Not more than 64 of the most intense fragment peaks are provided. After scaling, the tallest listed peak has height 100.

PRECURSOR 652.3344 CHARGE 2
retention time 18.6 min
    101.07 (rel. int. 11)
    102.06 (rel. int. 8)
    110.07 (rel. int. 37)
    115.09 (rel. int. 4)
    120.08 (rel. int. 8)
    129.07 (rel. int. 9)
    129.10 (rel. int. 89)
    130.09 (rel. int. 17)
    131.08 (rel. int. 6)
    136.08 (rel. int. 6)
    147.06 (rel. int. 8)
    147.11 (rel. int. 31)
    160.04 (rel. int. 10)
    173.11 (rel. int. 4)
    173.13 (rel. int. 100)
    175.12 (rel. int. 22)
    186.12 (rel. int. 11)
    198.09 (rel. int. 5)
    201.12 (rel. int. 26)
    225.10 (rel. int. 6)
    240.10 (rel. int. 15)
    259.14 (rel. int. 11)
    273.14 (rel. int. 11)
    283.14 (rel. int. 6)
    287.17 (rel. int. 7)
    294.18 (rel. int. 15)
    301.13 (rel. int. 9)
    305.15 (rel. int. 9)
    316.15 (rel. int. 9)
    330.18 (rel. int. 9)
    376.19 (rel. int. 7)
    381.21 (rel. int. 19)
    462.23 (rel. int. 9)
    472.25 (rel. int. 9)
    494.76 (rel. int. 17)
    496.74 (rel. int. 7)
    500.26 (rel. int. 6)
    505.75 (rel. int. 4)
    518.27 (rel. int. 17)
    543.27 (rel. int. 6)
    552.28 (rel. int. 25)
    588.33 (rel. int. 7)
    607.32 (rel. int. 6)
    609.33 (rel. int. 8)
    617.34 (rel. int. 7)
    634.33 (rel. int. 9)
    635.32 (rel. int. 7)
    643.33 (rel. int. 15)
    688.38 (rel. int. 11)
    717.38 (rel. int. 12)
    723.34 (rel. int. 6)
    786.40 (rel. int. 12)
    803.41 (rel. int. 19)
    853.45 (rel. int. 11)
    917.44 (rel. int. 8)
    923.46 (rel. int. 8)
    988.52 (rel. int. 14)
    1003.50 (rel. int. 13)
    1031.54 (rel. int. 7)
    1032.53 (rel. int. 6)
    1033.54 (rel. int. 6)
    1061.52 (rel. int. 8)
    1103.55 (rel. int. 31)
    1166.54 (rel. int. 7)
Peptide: SIDGKDAVHSFK 99%
Mods: none
Elemental formula: C57H90N16O19
Source protein: Phospholipase DDHD1 (DDHD1, Q8NEL9)
Ion assignments:
- 173.13: a2
- 129.10: y1-H2O
- 110.07: imm. H
- 1103.55: y10
- 147.11: y1
- 201.12: b2
- 552.28: y10^2
- 803.41: y7
- 381.21: y3
- 518.27: y4
- 130.09: y1-NH3
- 494.76: y9^2
- 643.33: precursor-H2O^2
- 294.18: y2
- 988.52: y9
- 786.40: b8
- 688.38: y6
- 186.12: internal GK
- 462.23: b9^2
- 316.15: b3
- 120.08: imm. F
- 923.46: b9
- 496.74: b10-H2O^2
- 617.34: y5
- 225.10: internal HS
- 543.27: y10-H2O^2
- 500.26: y4-H2O
- 505.75: b10^2

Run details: The sample was taken from Homo sapiens. Proteins were digested with trypsin. Spectra were acquired by HCD fragmentation.